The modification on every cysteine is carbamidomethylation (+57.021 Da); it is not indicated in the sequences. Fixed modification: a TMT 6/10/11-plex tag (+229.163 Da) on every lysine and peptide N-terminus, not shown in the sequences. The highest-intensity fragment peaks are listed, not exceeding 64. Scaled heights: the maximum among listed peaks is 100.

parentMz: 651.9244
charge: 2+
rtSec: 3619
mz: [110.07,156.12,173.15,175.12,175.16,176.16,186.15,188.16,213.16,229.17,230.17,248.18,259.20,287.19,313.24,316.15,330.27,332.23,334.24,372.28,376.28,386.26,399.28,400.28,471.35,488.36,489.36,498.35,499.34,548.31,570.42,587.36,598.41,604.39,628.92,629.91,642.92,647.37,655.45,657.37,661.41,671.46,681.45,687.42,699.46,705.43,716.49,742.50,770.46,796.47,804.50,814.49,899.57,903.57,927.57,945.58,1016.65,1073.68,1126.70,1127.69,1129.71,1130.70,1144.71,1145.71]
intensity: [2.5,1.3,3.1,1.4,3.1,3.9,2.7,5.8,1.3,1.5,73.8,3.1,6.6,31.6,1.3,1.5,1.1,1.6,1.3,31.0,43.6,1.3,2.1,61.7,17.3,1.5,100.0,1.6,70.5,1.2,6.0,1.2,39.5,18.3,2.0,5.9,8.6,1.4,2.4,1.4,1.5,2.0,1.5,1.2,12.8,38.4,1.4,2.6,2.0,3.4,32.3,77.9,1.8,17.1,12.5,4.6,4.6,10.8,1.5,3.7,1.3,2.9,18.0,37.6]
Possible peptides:
1) GLVVTDIK: fairly confident
2) GLVVTDLK: doubtful
The I/L forms fit the peaks equally well.
Molecular formula: C54[13C]8H109N11[15N]2O16 | Calculated mass: 1301.8324 Da | Precursor error: +1.4 ppm | Explained intensity: 83%
Assigned peaks, taking the likeliest candidate: 489.36 y2+, 814.49 b6+, 230.17 intact tag, 499.34 b3+, 400.28 b2+, 376.28 y1+, 598.41 b4+, 705.43 y4+, 804.50 y5+, 287.19 b1+, 372.28 a2+, 604.39 y3+, 471.35 a3+, 903.57 y6+, 699.46 b5+, 927.57 b7+, 642.92 p-H2O++, 259.20 a1+, 570.42 a4+, 1016.65 y7+, 796.47 b6-H2O+, 671.46 a5+, 899.57 a7+, 316.15 int. VTD, 681.45 b5-H2O+, 213.16 int. LV, 687.42 y4-H2O+, 587.36 y3-NH3+

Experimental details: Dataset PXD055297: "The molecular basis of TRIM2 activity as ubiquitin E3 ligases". The study covers Homo sapiens and Mus musculus. Recorded for this sample: method: TMT isobaric labelling, high pH reversed-phase fractionation, nanoLC-MS/MS DDA; fraction: fraction 3. Peptides were generated by digestion with trypsin. Which fragmentation method? HCD.